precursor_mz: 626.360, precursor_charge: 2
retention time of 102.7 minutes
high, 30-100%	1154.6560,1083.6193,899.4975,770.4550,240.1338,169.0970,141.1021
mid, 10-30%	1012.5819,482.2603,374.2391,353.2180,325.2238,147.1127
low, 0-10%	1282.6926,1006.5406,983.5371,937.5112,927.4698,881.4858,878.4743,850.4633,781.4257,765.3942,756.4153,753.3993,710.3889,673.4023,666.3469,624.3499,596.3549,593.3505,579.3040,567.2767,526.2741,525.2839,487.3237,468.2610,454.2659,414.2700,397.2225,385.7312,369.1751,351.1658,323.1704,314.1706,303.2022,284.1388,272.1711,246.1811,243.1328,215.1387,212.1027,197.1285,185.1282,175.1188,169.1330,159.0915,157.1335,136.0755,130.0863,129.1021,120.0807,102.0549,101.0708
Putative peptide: PAALEPWLAGVK, likely, 65%; or PAAIEPWLAGVK, long shot, 30%
Measured neutral mass: 1250.705 Da
Peak labels (best match): y(7) 770.46, b(3) 240.13, b(2) 169.10, a(2) 141.10, y(10) 1083.62, y(8) 899.50, y(11) 1154.66, y(9) 1012.58, b(5) 482.26, b(4) 353.22, a(4) 325.22, y(4) 374.24, y(1) 147.11, y(8)-18 881.49, y(3) 303.20, y(5) 487.32, a(5) 454.27, y(1)-18 129.10, int. PWLAGV 624.35, int. AL 185.13, int. LE-28 215.14, y(1)-17 130.09, int. AL-28 157.13, immonium W 159.09, int. PW 284.14, y(6) 673.40, int. PWLA 468.26, int. PWL 397.22, int. LE 243.13, b(7) 765.39, int. PWLAG 525.28, b(10) 1006.54, int. ALE 314.17, y(2) 246.18, b(8) 878.47, immonium E 102.05, y(7)(2+) 385.73

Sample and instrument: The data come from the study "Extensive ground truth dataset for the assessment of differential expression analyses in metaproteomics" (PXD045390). FASP (pure cultures, matrix 1) or S-Trap (matrices 2, 3) lysis and tryptic digestion, C18 desalting; peptides mixed at defined ratios; 1 µg on 75 cm C18 nanoLC, 140 min gradient, Orbitrap Exploris 480 DDA top15. The digesting enzyme was trypsin. Instrument: Orbitrap Exploris 480 (fragmentation by HCD).